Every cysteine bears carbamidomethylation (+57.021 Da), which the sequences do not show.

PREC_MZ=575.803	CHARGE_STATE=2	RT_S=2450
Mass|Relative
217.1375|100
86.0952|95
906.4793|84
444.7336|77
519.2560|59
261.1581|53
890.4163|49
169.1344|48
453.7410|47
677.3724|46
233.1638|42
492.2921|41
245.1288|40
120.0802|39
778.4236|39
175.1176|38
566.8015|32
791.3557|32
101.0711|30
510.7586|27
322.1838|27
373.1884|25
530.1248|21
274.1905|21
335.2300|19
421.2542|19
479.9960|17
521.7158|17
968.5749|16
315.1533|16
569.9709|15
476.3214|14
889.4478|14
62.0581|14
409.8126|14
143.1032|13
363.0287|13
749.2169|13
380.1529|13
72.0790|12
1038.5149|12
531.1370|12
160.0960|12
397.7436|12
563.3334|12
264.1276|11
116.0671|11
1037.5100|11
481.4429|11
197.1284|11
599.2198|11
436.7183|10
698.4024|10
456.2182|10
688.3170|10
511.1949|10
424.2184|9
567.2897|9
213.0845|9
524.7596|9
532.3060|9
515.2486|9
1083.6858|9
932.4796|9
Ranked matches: {"IMQTNAAVFR": "confident, 99%"}
Modifications: none; Theoretical neutral mass: 1149.5965 Da; Bond coverage: 9 of 9; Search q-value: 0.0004; Source protein: Succinate dehydrogenase [ubiquinone] flavoprotein subunit, mitochondrial (L484_026826, W9SD93)
Peak labels: imm. V (72.0790), imm. L/I (86.0952), imm. Q (101.0711), imm. F (120.0802), y1 (175.1176), a2 (217.1375), b2 (245.1288), y2 (322.1838), b3 (373.1884), y3 (421.2542), y8-H2O(2+) (444.7336), y8(2+) (453.7410), y4 (492.2921), y9-NH3(2+) (510.7586), y9(2+) (519.2560), y5 (563.3334), parent-H2O(2+) (566.8015), parent-NH3(2+) (567.2897), y6 (677.3724), y7 (778.4236), y8-NH3 (889.4478), y8 (906.4793), y9 (1037.5100), y9 iso1 (1038.5149)

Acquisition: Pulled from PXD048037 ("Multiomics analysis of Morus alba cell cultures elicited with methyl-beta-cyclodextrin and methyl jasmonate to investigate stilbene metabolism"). The origin of the sample is Morus alba. Sample details: material: suspension culture cells; extract: total protein, phenol extraction, tryptic digest; time: 24 h. The protease used was trypsin. The instrument in this experiment was 6550 iFunnel Q-TOF LC/MS; ions were fragmented by CID.